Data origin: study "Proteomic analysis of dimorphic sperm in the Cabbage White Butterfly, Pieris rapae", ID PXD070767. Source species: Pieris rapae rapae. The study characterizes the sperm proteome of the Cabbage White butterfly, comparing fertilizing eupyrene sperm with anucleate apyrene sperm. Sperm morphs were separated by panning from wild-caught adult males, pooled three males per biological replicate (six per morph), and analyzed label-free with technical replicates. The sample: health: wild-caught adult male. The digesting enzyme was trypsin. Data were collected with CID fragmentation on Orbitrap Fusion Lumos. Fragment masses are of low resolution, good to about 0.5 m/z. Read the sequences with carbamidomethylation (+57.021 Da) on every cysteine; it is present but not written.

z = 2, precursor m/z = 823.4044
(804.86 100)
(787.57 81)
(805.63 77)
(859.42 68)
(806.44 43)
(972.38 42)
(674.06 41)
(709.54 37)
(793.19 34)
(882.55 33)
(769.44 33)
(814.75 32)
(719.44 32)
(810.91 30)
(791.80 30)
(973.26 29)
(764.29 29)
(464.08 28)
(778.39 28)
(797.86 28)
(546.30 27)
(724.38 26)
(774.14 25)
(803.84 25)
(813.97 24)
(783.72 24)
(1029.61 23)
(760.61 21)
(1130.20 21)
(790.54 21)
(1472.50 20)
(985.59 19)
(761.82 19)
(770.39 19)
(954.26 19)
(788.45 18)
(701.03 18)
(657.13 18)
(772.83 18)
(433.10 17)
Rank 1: EVADTSALNAQLEER, low / EVADTSALNAQIEER, low
The I/L forms fit the peaks equally well.
Neutral mass: 1644.794 Da
Matched peaks for the first candidate: 433.10 -> y3 | 546.30 -> y4 | 657.13 -> y5-NH3 or b7-NH3 | 709.54 -> y13²⁺ | 814.75 -> p-H2O²⁺ | 859.42 -> y7 | 954.26 -> b10-H2O or y8-H2O | 972.38 -> y8 or b10